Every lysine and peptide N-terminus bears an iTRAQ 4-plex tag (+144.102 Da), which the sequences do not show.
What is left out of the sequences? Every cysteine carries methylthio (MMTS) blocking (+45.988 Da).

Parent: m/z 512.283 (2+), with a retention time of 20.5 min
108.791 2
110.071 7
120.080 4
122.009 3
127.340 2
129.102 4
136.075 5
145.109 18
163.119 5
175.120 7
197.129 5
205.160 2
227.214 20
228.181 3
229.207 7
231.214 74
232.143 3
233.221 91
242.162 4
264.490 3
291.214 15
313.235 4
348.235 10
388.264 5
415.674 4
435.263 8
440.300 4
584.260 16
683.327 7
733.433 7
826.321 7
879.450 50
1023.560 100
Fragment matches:
ion	m/z
y1 +K	291.21
y2 +G	348.24
y3 +S	435.26
y4 +C	584.26
y5 +V	683.33
b1 +P	242.16
b3 +VV	440.30
a2	313.24
precursor	1023.56
tag ion	145.11
Sequence: PVVCSGK [0.90]
Molecular formula: C38[13C]6H78N10[15N]2O11S2 | Theoretical neutral mass: 1022.5496 Da | Backbone bonds with an ion: 6 of 6 | Order not fixed by the main ion series: none

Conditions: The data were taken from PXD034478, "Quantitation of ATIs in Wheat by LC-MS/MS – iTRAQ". The study covers Triticum aestivum and Triticum turgidum subsp. durum. Conditions of this sample: material: wholemeal flour (grain); extract: total extractable protein (50% 1-propanol, Tris-HCl, DTT), tryptic peptides; itraq mix: control cultivar (114, 116) and ATI-silenced line (115, 117). The protein sample was treated with trypsin for digestion. Mass spectrometer used: Q Exactive HF.